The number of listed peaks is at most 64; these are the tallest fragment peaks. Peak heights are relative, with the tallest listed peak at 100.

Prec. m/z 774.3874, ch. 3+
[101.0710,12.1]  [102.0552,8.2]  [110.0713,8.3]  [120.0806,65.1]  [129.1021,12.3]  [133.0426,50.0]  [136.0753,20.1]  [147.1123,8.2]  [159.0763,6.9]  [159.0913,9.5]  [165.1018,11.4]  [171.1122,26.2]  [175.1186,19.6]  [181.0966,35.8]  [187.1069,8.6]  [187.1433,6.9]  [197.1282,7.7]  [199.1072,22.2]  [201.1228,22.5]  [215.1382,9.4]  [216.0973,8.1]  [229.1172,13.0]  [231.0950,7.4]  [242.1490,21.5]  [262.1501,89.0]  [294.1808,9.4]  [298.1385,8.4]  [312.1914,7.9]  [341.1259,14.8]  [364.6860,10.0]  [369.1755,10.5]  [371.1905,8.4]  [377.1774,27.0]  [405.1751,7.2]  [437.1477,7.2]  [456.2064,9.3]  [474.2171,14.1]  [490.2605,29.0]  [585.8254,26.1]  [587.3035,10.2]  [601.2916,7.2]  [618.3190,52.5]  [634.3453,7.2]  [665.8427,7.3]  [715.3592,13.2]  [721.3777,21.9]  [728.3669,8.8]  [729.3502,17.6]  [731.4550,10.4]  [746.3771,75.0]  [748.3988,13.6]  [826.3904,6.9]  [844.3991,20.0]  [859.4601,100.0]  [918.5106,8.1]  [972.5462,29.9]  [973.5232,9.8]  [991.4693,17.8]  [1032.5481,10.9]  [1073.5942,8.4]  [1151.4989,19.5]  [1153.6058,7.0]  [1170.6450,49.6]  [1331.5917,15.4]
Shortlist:
* IGSSELQEFC(cam)PTILQQLDSR | 99%
Chemical formula: C99H161N27O35S | Cleavages seen: 16 of 19 | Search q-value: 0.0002 | Organism: Homo sapiens | Residues the ladder does not order: I1-G2, S3-E5
Labelled peaks:
y1: 175.1186
y2: 262.1501
y3: 377.1774
y4: 490.2605
y5: 618.3190
y6: 746.3771
y7: 859.4601
y8: 972.5462
y9: 1073.5942
y10: 1170.6450
y10++: 585.8254
y11++: 665.8427
b2: 171.1122
b5: 474.2171
b6: 587.3035
b7: 715.3592
b8: 844.3991
b9: 991.4693
b10: 1151.4989
y5-NH3: 601.2916
y6-H2O: 728.3669
y6-NH3: 729.3502
y6-H2O++: 364.6860
b5-H2O: 456.2064
b8-H2O: 826.3904
b12-H2O: 1331.5917
int(PT-H2O): 181.0966
int(TI-CO): 187.1433
int(TI-H2O): 197.1282
int(PT): 199.1072
int(LD-CO): 201.1228
int(TI): 215.1382
int(LD): 229.1172
int(LQ): 242.1490
int(PTI-H2O): 294.1808
int(PTI): 312.1914
int(ELQ): 371.1905
int(QEF): 405.1751
int(EFC(cam)): 437.1477
Q immonium: 101.0710
E immonium: 102.0552
F immonium: 120.0806
C(cam) immonium: 133.0426

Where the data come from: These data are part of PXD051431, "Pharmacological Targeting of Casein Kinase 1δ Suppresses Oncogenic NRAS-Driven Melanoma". In terms of species, the sample is from Homo sapiens. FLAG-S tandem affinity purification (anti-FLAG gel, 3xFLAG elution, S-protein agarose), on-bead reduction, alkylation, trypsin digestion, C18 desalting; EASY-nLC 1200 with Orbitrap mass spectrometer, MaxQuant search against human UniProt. The sample: material: cells; treatment: bait: FLAG-S-USP46; extract: tandem affinity purification (anti-FLAG then S-protein). Proteins were cut into peptides with trypsin. The peptide ions were fragmented by HCD; the mass spectrometer was Q Exactive.